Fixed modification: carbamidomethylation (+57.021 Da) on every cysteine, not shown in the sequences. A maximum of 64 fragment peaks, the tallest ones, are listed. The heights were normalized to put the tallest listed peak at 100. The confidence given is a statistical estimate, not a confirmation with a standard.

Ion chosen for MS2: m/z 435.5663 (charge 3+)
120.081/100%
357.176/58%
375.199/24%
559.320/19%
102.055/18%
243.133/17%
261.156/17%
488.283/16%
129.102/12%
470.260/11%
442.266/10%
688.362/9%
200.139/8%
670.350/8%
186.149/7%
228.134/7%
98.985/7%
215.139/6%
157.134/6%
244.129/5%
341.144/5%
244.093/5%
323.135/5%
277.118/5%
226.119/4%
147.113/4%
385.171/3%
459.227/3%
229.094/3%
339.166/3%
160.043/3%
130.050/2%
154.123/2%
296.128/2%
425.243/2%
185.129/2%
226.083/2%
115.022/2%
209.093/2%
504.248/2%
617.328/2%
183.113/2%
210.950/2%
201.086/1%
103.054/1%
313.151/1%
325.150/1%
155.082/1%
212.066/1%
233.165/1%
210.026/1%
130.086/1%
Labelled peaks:
m/z 102.055: imm E
m/z 120.081: imm F
m/z 129.102: y(1)-H2O
m/z 130.086: y(1)-NH3
m/z 147.113: y(1)
m/z 157.134: internal AL-CO
m/z 185.129: internal AL
m/z 200.139: internal NL-CO
m/z 201.086: internal EA
m/z 215.139: a(2)
m/z 226.083: internal EN-H2O
m/z 228.134: internal NL
m/z 229.094: internal NN
m/z 243.133: b(2)
m/z 244.093: internal EN
m/z 244.129: y(2)-NH3
m/z 261.156: y(2)
m/z 277.118: internal FE
m/z 339.166: b(3)-H2O
m/z 357.176: b(3)
m/z 375.199: y(3)
m/z 442.266: a(4)
m/z 470.260: b(4)
m/z 488.283: y(4)
m/z 504.248: internal ENLF
m/z 559.320: y(5)
m/z 617.328: b(5)
m/z 670.350: y(6)-H2O
m/z 688.362: y(6)
Interpretation: LENLFEALNNK
Conf.: firm, 99%
Mods: none | Bonds covered: 9 of 10 | Source protein: Caspase-14 (CASP14, P31944) | Protein's organism: Homo sapiens | Stretches of unproven order: L1-E2

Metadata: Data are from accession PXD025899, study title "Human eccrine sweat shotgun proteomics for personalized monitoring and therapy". The sample was prepared from Homo sapiens. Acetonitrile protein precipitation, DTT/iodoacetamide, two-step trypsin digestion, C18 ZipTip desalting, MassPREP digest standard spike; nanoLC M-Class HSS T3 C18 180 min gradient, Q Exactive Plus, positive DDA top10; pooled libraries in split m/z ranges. The sample: material: eccrine sweat; clinical group: healthy. Protease for the digest: trypsin. Instrument: Q Exactive Plus. Fragment peaks have been charge-reduced to 1+ wherever their charge could be determined.